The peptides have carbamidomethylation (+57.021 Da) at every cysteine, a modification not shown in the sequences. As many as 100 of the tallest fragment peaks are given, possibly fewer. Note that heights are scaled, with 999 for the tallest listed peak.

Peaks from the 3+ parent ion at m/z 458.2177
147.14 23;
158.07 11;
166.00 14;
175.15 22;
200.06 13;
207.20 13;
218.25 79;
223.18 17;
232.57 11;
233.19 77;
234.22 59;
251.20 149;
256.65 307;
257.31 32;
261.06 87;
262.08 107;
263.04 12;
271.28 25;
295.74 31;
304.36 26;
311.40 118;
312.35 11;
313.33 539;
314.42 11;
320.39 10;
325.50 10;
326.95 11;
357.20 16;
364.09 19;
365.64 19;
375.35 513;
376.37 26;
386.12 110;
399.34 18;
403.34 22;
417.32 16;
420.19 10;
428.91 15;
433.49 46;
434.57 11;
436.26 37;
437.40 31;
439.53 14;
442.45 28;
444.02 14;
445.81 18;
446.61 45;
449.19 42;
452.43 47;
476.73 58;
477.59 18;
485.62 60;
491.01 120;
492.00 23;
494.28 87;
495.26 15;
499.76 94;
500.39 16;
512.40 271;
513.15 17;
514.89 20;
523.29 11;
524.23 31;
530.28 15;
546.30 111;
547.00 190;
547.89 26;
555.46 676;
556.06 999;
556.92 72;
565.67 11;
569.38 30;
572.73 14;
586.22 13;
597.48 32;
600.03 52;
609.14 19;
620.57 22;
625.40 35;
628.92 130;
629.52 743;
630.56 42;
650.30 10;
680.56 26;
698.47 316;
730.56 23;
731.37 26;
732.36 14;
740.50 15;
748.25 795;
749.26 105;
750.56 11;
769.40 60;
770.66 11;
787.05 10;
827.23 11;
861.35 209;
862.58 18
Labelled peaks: 175.15 is y_1; 262.08 is y_2; 375.35 is y_3; 512.40 is y_4; 256.65 is y_4^2+; 625.40 is y_5; 313.33 is y_5^2+; 271.28 is b_2; 386.12 is b_3; 546.30 is b_4; 748.25 is b_6; 861.35 is b_7; 499.76 is b_8^2+; 556.06 is b_9^2+; 494.28 is y_8^2+ or y_4-H2O; 376.37 is y_3 M+1; 749.26 is b_6 M+1
Sequence: RNDCSDIHLSR
Estimated probability: 99%
Modifications: only the fixed ones | Calculated monoisotopic mass: 1371.6313 Da | Precursor error: -0.1 ppm | Backbone bonds with an ion: 8 of 10 | Measured neutral mass: 1371.631 Da | Order taken from the database: R1-N2, S5-D6

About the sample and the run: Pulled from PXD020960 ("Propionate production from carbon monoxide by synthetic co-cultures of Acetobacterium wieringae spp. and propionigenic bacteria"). Organisms in this study: Acetobacterium wieringae and Anaerotignum neopropionicum DSM 3847. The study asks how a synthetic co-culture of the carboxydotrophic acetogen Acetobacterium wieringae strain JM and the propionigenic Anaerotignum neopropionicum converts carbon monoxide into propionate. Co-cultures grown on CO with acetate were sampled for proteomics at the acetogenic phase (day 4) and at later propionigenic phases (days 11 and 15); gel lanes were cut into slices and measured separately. Sample details: strain: Acetobacterium wieringae strain JM + Anaerotignum neopropionicum DSM 3847; material: cell pellet; treatment: carbon monoxide with 20 mM acetate; medium: basal medium with 1 mM formate, 0.1 g/L yeast extract, 20 mM acetate, CO/N2/CO2 (50:30:20) headspace; time: day 15; extract: SDS lysate, in-gel trypsin digest; fraction: gel slice 3. The peptides result from digestion with trypsin. Fragmentation was carried out by CID, with LTQ Orbitrap as the instrument. Fragment masses are of low resolution, good to about 0.5 m/z.